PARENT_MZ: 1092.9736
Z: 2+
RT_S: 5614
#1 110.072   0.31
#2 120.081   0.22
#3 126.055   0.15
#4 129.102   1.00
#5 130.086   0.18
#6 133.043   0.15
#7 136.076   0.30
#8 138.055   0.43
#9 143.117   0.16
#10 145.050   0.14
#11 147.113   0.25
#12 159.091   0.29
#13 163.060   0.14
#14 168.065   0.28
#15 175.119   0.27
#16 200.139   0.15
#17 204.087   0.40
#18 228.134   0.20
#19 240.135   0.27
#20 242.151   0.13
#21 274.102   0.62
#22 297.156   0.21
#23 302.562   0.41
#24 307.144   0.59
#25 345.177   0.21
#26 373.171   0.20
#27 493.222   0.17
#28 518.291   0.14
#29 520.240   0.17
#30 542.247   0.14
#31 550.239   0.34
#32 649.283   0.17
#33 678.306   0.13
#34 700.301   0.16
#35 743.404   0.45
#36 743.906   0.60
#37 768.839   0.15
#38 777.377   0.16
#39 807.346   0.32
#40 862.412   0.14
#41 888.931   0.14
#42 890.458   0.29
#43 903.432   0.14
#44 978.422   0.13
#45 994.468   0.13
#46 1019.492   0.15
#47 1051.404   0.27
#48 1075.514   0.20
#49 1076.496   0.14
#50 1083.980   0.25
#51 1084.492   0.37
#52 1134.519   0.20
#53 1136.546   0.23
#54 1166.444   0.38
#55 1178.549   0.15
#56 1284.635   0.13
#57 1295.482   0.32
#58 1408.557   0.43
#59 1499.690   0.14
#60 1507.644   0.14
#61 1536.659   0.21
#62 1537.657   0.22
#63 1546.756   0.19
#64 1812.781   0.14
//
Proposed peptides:
1. TGDVFEKLEDEDEQGWC[+57.0215]K (prob. 0.99)
Mods: carbamidomethylation on C17
Chemical formula: C93H137N23O36S
Monoisotopic mass: 2183.9317 Da
Error: +0.4 ppm
Cleavages seen: 14 of 17
Protein: Protein kinase C and casein kinase substrate in neurons protein 1 (GEV33_003044, A0A8J6HSW9)
Taxon: Tenebrio molitor
Order not shown by the fragments: T1-D3, E11-D12
Peak assignments: y1 147.113 | y2 307.144 | y3 493.222 | y4 550.239 | y5 678.306 | y6 807.346 | y8 1051.404 | y9 1166.444 | y10 1295.482 | y11 1408.557 | y12 1536.659 | y12++ 768.839 | y14 1812.781 | b3 274.102 | b4 373.171 | b5 520.240 | b6 649.283 | b7 777.377 | b8 890.458 | b9 1019.492 | b10 1134.519 | b13 1507.644 | y1-H2O 129.102 | y1-NH3 130.086 | a4 345.177 | precursor-H2O++ 1083.980 | imm(F) 120.081 | imm(C(cam)) 133.043 | imm(W) 159.091 | precursor-H2O++ 13C 1084.492 | y12 13C 1537.657

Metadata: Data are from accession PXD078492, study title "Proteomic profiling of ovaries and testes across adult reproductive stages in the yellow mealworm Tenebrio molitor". Sample: Tenebrio molitor. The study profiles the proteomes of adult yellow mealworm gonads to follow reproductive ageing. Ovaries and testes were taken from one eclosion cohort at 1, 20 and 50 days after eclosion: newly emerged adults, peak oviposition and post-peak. The sample: material: ovary; time: 1 days post-eclosion. Proteins were subjected to digestion with trypsin. Spectra were recorded on Q Exactive HF using HCD fragmentation.